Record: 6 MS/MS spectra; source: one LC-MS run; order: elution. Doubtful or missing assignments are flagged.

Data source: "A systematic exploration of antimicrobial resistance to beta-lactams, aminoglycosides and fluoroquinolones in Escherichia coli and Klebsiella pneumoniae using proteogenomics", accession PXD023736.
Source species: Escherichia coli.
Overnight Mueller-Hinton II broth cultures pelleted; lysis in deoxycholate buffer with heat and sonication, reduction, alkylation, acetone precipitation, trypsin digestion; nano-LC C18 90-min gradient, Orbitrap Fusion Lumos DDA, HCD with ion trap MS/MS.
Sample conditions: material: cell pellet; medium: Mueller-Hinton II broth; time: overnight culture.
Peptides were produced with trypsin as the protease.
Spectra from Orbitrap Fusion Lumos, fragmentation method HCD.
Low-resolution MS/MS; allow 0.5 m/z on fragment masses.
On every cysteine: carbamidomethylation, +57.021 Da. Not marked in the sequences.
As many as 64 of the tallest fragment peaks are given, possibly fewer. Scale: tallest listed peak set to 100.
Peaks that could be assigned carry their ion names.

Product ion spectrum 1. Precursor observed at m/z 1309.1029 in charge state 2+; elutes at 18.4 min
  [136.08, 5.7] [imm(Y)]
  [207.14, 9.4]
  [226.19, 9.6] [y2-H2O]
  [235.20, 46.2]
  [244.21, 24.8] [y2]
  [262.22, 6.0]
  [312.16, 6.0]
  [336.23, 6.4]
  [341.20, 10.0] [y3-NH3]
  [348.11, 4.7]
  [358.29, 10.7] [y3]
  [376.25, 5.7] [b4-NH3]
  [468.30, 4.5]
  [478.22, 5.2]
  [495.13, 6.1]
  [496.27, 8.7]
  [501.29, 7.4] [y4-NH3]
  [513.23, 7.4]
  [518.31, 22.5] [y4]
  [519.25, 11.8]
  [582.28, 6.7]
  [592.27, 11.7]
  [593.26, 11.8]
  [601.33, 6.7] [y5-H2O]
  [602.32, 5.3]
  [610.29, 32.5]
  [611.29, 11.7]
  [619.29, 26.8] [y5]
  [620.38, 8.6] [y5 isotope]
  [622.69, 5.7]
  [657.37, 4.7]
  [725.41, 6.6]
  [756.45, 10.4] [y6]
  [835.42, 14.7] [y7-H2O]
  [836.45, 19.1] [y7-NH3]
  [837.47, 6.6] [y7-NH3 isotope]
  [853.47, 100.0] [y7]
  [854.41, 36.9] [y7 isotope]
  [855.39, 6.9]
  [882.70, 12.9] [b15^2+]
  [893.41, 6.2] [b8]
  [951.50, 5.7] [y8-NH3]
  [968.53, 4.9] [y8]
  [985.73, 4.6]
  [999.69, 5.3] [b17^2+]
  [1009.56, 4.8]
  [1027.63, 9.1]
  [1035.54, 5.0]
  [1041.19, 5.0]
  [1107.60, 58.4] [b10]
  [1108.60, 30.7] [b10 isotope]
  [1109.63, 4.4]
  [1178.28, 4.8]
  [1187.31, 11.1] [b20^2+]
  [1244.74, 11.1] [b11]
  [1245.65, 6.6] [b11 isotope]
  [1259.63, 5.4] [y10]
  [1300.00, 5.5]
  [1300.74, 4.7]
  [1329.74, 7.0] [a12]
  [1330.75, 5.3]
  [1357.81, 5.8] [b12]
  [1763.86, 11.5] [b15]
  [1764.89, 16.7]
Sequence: ASSFNTERVDHIYQDPHTCNPK with an M+1 precursor [very strong]

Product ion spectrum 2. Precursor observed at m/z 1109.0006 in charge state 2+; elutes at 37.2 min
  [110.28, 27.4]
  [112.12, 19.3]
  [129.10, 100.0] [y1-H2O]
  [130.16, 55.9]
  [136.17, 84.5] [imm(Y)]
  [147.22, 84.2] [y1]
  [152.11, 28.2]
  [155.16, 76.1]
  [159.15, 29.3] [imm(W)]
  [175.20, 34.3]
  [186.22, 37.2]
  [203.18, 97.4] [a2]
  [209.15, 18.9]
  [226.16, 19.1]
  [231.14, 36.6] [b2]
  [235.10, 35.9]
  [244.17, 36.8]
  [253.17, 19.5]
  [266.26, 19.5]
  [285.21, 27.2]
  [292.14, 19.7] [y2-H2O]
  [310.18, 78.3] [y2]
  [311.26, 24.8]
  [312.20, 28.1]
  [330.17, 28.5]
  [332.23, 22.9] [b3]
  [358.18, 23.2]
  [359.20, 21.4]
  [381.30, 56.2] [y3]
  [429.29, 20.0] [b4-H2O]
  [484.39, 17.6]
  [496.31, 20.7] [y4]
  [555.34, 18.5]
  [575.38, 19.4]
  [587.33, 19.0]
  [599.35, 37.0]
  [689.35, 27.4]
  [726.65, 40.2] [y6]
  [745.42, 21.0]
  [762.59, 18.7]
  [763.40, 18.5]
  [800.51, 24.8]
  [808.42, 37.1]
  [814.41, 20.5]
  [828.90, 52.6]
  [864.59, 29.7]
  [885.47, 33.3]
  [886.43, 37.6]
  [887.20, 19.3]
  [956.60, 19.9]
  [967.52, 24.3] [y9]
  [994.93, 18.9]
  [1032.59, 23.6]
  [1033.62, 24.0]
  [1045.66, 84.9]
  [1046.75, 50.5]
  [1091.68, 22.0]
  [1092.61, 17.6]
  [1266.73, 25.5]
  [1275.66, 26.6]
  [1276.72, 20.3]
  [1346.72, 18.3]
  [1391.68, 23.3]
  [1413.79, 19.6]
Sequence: VMTDN(+0.98)GWFAARPSGTEDAYK [very weak]; else VMTDNGWFAAR(+0.98)PSGTEDAYK [very weak]; else VMTDNGWFAARPSGTEDAYK with an M+1 precursor [very weak]

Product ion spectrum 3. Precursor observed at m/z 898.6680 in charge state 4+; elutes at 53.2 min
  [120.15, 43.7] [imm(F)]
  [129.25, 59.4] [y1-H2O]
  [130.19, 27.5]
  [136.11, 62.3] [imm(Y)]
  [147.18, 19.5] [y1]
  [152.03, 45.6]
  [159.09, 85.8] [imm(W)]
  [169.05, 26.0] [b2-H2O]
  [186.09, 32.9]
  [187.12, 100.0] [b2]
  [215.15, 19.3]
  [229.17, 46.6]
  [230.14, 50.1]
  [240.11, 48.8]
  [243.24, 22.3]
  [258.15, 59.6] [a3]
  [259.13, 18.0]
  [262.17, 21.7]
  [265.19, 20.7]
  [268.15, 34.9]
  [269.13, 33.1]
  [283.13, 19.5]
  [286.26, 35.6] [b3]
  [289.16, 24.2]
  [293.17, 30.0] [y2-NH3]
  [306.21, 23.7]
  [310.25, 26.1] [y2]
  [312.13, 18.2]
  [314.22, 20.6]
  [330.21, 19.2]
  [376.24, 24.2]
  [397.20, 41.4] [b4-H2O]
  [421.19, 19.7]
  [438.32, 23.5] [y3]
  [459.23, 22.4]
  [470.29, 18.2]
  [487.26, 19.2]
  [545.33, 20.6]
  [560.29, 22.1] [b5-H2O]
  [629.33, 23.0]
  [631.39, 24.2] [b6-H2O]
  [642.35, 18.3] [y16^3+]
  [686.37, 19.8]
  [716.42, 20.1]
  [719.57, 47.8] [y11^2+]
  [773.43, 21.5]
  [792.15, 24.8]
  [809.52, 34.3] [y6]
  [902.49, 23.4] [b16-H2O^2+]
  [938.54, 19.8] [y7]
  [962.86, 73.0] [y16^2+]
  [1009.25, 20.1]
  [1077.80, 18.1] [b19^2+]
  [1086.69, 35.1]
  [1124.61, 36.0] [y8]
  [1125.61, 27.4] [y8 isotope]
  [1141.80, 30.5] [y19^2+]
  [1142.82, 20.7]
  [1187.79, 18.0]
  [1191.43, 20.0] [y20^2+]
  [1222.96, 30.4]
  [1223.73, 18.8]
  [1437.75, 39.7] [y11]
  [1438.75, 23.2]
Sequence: EGVEYAWFNNVETKPGQGFPTDWENQEKYK with an M+1 precursor [weak]; else EGVEYAWFNNVETKPGQ(+0.98)GFPTDWENQEKYK [very weak]; else EGVEYAWFN(+0.98)NVETKPGQGFPTDWENQEKYK [very weak]; else EGVEYAWFNN(+0.98)VETKPGQGFPTDWENQEKYK [very weak]

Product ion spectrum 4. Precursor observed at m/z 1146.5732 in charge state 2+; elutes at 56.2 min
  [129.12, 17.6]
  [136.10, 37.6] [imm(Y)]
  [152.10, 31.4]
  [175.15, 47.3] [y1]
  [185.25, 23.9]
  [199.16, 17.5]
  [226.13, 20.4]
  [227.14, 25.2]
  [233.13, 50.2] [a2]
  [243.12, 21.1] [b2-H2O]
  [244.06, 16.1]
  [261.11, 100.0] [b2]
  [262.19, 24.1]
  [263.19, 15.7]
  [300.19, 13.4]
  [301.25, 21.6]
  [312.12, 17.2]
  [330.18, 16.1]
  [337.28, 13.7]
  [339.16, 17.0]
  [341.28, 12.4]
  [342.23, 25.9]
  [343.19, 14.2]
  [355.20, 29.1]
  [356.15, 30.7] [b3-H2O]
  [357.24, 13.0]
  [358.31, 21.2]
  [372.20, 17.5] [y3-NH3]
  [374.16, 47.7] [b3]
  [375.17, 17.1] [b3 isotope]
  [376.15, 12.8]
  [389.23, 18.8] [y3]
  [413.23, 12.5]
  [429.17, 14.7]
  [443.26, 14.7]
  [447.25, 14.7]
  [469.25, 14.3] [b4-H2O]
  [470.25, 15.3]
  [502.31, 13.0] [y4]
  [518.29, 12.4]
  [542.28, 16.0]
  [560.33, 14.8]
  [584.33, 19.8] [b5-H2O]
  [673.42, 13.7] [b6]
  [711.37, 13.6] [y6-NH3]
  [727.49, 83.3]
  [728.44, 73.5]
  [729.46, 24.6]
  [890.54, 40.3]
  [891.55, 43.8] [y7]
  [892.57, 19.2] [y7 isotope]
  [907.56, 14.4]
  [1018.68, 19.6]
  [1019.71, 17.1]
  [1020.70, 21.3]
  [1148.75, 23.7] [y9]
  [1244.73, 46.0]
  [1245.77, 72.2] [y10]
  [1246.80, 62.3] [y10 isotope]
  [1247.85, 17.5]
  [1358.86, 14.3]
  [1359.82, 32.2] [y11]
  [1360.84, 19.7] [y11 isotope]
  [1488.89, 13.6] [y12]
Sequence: EMLLDAMENPEKYPQ(+0.98)LTIR [weak]; else EMLLDAMENPEKYPQLTIR with an M+1 precursor [very weak]; else EMLLDAMEN(+0.98)PEKYPQLTIR [very weak]

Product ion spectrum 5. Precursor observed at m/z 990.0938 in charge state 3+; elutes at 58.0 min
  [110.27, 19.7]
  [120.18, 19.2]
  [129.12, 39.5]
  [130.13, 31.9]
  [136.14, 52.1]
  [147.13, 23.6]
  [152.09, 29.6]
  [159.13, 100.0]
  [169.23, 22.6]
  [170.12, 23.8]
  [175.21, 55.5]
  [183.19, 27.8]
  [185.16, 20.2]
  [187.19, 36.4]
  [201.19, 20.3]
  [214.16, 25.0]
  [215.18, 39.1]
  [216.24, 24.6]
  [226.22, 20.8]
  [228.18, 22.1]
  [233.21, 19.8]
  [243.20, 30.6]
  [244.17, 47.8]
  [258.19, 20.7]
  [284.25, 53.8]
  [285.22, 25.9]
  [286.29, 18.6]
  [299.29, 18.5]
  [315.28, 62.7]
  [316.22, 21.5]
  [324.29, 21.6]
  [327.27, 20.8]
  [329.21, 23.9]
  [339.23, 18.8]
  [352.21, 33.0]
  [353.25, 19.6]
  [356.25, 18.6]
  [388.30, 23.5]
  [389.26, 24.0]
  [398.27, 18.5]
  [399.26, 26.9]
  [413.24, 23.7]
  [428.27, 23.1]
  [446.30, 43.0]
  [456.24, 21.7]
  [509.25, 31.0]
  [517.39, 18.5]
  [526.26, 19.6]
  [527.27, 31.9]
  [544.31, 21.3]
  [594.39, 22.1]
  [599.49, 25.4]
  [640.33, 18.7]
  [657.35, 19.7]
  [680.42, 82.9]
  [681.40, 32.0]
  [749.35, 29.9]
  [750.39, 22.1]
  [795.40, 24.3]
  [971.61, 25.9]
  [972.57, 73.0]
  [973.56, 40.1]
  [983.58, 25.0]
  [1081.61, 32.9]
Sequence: no peptide assigned

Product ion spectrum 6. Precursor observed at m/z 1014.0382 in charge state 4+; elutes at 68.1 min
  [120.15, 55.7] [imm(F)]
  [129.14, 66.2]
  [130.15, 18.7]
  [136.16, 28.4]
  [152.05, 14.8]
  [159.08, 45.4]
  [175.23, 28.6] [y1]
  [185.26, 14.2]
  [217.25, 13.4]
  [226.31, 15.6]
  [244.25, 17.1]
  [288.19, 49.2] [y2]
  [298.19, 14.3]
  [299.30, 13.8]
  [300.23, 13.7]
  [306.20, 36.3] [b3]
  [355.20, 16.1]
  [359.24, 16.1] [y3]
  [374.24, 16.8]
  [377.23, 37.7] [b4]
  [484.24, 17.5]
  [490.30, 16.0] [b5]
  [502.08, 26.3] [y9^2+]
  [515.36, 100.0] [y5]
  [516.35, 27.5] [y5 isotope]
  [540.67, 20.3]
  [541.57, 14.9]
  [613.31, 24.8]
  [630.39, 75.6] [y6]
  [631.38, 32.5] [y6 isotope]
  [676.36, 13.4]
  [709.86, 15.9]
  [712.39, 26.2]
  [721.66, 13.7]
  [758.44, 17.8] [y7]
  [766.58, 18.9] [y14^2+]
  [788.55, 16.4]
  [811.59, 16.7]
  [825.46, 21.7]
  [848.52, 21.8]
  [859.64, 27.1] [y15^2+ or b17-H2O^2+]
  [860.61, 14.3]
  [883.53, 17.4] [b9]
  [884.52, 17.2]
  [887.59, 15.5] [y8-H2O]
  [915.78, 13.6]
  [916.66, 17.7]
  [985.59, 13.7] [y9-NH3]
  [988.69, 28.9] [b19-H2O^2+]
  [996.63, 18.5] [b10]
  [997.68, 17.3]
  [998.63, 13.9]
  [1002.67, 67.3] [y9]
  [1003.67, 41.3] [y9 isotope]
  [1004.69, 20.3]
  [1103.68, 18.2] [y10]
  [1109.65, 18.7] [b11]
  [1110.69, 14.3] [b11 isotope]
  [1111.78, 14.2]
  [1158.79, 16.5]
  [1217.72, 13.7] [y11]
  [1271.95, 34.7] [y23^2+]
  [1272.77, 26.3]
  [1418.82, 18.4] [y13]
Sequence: ASFALQGAHLLSWKPAGEEEVLWLSNNTPFKN(+0.98)GVAIR with an M+1 precursor [strong]